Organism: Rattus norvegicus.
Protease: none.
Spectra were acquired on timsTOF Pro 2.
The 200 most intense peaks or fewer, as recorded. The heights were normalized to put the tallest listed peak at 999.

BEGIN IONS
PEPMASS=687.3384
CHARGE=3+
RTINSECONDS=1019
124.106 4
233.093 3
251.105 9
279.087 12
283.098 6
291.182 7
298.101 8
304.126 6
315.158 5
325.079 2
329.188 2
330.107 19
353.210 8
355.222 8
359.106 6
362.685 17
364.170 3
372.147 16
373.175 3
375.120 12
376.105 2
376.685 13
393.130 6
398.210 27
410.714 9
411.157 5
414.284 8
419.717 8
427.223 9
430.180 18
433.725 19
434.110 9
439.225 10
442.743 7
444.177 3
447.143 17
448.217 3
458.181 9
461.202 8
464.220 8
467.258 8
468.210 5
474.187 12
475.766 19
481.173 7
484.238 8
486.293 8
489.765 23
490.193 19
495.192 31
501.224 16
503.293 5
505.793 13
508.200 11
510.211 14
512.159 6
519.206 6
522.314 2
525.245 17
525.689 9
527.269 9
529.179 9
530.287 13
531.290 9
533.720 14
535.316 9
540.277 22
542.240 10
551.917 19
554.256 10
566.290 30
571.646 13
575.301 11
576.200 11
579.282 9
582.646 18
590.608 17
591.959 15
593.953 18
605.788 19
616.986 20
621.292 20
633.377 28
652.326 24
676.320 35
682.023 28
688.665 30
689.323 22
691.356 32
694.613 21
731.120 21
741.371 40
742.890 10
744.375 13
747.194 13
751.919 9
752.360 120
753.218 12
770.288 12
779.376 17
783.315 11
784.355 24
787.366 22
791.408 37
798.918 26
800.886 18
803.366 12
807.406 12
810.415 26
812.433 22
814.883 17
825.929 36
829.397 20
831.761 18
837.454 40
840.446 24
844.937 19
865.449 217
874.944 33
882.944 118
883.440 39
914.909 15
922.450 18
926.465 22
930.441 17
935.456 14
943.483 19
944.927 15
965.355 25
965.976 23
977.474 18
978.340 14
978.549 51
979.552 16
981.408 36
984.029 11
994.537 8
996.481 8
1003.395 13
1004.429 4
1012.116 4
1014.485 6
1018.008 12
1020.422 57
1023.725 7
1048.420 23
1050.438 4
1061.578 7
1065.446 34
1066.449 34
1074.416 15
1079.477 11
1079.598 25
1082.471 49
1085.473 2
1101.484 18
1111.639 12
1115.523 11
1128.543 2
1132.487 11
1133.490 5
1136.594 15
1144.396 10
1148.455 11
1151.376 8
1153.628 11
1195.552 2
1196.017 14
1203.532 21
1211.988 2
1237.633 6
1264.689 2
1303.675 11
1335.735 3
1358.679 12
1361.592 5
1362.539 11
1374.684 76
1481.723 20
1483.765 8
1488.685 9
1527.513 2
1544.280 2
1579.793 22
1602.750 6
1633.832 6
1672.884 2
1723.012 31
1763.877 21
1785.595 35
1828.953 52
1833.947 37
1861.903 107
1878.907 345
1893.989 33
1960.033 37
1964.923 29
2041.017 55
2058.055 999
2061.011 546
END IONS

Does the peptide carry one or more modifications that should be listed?
No modifications to list.

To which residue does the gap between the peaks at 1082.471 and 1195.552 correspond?
Taking the difference yields 113.081, in agreement with leucine or isoleucine (L/I), residue mass 113.084.

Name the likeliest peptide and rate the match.
LFHPEQLITGKEDAANNY
P(correct): 99%
Alternatives: none

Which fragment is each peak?
mz,ion
981.41,y(9)
1082.47,y(10)
1195.55,y(11)
398.21,b(3)
752.36,b(6)
376.69,b(6) 2+
865.45,b(7)
978.55,b(8)
489.77,b(8) 2+
1079.60,b(9)
540.28,b(9) 2+
1136.59,b(10)
1264.69,b(11)
1579.79,b(14)
825.93,b(15) 2+
882.94,b(16) 2+
1878.91,b(17)
279.09,y(2)-NH3
393.13,y(3)-NH3
1065.45,y(10)-NH3
1061.58,b(9)-H2O
1633.83,b(15)-NH3
1861.90,b(17)-NH3
837.45,a(7)
315.16,internal GKE
372.15,internal DAAN
883.44,b(16) 2+ 13C
979.55,b(8) 13C
1066.45,y(10)-NH3 13C

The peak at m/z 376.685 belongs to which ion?
Assignment for m/z 376.685: b(6) 2+, i.e. the first 6 residues (LFHPEQ), charge 2+.